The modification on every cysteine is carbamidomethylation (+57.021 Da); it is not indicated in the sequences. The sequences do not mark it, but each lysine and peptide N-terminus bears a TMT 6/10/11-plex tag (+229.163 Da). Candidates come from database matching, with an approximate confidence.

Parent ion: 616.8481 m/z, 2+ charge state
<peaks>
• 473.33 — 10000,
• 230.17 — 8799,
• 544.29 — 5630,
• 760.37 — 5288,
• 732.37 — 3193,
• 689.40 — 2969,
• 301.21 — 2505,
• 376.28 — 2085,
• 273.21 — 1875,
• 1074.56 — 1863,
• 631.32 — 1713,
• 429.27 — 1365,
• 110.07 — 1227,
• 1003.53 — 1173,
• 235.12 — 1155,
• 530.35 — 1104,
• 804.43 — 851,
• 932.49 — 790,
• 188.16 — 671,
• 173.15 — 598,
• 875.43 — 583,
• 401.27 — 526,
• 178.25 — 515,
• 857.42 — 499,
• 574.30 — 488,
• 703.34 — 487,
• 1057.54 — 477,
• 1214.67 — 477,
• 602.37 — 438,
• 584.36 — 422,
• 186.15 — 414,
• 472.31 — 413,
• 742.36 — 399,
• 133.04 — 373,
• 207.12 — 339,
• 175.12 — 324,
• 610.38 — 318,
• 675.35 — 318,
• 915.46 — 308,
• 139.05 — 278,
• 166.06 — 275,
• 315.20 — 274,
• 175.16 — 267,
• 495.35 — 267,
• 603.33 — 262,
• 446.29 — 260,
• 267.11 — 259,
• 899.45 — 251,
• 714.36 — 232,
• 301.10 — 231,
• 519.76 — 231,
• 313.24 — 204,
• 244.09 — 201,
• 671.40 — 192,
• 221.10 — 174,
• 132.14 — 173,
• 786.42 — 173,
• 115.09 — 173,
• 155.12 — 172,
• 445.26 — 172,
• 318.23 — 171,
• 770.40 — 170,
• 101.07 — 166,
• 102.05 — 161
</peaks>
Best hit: AQDSEPK (prob. 0.99)
Chemical formula: C47[13C]8H91N11[15N]2O18; Theoretical neutral mass: 1231.6814 Da; Backbone bonds with an ion: 6 of 6; Source protein: Tensin-1 (TNS1, Q9HBL0); Residues: 1143-1149; Observed mass: 1231.682 Da; Stretches of unproven order: none
Fragment annotation: 376.28 -> y1, 473.33 -> y2, 602.37 -> y3, 689.40 -> y4, 804.43 -> y5, 932.49 -> y6, 301.21 -> b1, 429.27 -> b2, 544.29 -> b3, 631.32 -> b4, 760.37 -> b5, 857.42 -> b6, 584.36 -> y3-H2O, 671.40 -> y4-H2O, 786.42 -> y5-H2O, 915.46 -> y6-NH3, 742.36 -> b5-H2O, 273.21 -> a1, 401.27 -> a2, 603.33 -> a4, 732.37 -> a5, 244.09 -> int. QD, 101.07 -> imm(Q), 102.05 -> imm(E), 230.17 -> intact tag

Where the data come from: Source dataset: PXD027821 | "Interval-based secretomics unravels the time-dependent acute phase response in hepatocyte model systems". Taxon: Homo sapiens. Sample conditions: material: secretome (cell culture supernatant). Proteins were subjected to digestion with trypsin. Acquisition instrument: Q Exactive.